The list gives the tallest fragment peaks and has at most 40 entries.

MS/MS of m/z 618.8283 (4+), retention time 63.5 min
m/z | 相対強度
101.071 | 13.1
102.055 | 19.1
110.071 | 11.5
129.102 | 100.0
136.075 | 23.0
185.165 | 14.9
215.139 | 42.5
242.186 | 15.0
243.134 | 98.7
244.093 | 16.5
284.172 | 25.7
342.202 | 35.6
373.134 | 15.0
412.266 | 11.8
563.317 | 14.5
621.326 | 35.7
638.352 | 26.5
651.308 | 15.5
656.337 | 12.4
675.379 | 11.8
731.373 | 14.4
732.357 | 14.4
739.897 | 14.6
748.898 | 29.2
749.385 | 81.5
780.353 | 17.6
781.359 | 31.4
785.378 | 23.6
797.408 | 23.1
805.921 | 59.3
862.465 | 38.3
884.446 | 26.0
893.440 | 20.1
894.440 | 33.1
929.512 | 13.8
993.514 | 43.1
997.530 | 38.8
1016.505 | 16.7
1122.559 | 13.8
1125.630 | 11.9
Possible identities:
- KIYTDQLNEEIKLVEEDKHK (0.99)
Molecular formula: C109H178N28O37 | Organism: Homo sapiens | Residues whose order the peaks leave open: K1-I2, Y3-D5, E9-I11, E16-D17, H19-K20
Interpreted peaks:
* 284.172 = y2
* 412.266 = y3
* 656.337 = y5
* 785.378 = y6
* 884.446 = y7
* 997.530 = y8
* 1125.630 = y9
* 563.317 = y9^2
* 748.898 = y12^2
* 805.921 = y13^2
* 242.186 = b2
* 621.326 = b5
* 749.385 = b6
* 862.465 = b7
* 129.102 = y1-H2O
* 675.379 = y11-H2O^2
* 739.897 = y12-H2O^2
* 797.408 = y13-NH3^2
* 731.373 = b6-H2O
* 732.357 = b6-NH3
* 215.139 = internal EI-CO
* 243.134 = internal EI
* 244.093 = internal DQ
* 342.202 = internal LVE
* 373.134 = internal NEE
* 101.071 = imm. Q
* 102.055 = imm. E
* 110.071 = imm. H
* 136.075 = imm. Y

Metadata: Origin (species): Homo sapiens. The peptides result from digestion with trypsin. Fragmentation was done with HCD.